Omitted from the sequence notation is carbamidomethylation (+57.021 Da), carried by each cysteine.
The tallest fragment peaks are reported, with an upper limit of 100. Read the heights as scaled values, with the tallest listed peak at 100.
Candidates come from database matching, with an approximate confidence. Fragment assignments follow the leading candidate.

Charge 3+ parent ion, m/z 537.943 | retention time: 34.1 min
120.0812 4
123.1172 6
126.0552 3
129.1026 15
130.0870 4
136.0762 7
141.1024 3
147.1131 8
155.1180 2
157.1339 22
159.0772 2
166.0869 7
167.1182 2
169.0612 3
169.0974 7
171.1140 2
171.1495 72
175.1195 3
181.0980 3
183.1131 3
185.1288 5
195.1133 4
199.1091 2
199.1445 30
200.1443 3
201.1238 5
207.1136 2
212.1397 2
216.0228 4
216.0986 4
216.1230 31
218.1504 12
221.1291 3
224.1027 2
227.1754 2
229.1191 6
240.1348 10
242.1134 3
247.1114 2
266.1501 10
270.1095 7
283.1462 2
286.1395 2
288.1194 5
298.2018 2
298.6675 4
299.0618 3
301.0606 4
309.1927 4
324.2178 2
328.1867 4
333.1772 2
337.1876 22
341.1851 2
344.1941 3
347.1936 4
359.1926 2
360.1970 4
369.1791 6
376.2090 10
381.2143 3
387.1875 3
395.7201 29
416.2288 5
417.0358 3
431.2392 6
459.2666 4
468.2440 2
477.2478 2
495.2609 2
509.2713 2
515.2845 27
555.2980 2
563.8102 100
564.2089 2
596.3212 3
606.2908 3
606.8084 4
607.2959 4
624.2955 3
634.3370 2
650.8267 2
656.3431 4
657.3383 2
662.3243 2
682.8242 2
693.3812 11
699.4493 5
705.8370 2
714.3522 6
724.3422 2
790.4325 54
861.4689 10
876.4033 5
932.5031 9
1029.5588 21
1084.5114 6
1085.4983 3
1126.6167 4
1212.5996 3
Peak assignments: 147.1131 [y(1) +K] | 381.2143 [y(3) +SF] | 509.2713 [y(4) +Q] | 656.3431 [y(5) +F] | 1084.5114 [y(9)] | 1212.5996 [y(10) +K] | 606.8084 [y(10)^2] | 714.3522 [y(12)^2 +SQ] | 185.1288 [b(2) +AL] | 129.1026 [y(1)-H2O] | 130.0870 [y(1)-NH3] | 662.3243 [y(11)-NH3^2] | 705.8370 [y(12)-NH3^2] | 167.1182 [b(2)-H2O] | 650.8267 [b(12)-H2O^2] | 157.1339 [a(2)] | 120.0812 [immonium F]
What it could be:
1. ALSQKGENQFQSFK (0.90)
Modifications: none | Calculated monoisotopic mass: 1610.8053 Da | Explained intensity: 12% | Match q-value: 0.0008 | Protein: PsbP C-terminal domain-containing protein (Esi_0368_0002, D8LLI1) | Position in protein: 203-216

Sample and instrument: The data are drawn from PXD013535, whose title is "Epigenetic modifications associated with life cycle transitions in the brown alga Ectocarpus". The sample is from Ectocarpus siliculosus. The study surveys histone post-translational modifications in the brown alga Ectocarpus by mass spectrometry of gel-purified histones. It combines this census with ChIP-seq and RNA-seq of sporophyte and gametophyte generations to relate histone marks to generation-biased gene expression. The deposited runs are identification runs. Sample conditions: strain: Ec32; material: histones from isolated nuclei; extract: acid-extracted histones, SDS-PAGE gel band, protease digest. The digestion used trypsin. Spectra were recorded on Q Exactive HF-X using HCD fragmentation.